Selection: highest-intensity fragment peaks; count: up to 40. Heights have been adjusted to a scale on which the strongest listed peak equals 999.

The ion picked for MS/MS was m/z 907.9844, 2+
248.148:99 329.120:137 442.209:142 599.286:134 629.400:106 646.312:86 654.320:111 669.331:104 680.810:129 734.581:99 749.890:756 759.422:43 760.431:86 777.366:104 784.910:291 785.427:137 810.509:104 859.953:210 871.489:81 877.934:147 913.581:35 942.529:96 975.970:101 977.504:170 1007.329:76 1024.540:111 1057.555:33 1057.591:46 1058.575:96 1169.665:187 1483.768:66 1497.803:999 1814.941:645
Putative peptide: VFAPC[+57.0215]ALGGAISNATLPR
ID confidence: 0.80
Runners-up: none close
Explained peaks:
871.489 → y8+
942.529 → y9+
1169.665 → y12+
1497.803 → y15+
784.910 → y16++
646.312 → b6+
1057.555 → b11+
442.209 → internal PC[+57.0215]AL

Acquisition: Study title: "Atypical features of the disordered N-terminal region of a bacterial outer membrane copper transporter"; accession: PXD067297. Organism: Caulobacter vibrioides NA1000. Experimental condition: strain: NA1000; medium: PYE. Digestion protease: trypsin. The peptides were measured on timsTOF Pro.